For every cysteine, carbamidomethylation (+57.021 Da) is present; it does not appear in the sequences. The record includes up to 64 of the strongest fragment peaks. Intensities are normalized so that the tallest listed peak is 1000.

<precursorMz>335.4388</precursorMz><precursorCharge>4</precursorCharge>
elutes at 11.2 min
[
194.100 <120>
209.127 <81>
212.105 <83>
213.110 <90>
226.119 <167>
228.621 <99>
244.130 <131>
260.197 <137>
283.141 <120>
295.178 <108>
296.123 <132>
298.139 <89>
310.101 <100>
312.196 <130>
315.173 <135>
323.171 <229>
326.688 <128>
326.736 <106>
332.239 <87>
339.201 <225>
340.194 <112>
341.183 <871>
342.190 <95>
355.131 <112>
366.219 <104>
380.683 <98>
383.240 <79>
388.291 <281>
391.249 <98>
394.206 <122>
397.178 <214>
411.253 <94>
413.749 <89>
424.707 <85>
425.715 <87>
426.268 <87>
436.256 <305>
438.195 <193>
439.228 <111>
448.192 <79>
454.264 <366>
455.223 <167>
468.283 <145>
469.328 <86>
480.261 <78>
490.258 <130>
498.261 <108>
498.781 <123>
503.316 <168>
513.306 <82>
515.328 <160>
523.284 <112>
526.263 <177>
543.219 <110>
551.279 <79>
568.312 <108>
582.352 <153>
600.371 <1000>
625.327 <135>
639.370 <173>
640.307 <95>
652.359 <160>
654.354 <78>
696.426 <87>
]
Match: VDKPNANPDKIK
Match confidence: 0.99
Could also be: none
PTMs: none | Molecular formula: C58H99N17O19 | Precursor mass error: -3.1 ppm | Explained intensity: 37% | Backbone bonds with an ion: 6 of 11 | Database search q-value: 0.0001
Interpreted peaks: {"260.197": "y2", "388.291": "y3", "503.316": "y4", "600.371": "y5", "498.781": "y9 2+", "625.327": "b6", "582.352": "y5-H2O", "490.258": "y9-NH3 2+", "283.141": "PNA internal", "341.183": "DKP internal", "454.264": "PDKI internal", "455.223": "DKPN internal"}

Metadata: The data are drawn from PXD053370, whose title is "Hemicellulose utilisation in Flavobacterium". Derived from Flavobacterium sp. F52. The sample: strain: DSM2064 (UW101); material: whole cells; medium: minimal A medium with glucose. Enzyme: trypsin. Spectra were acquired on Orbitrap Fusion.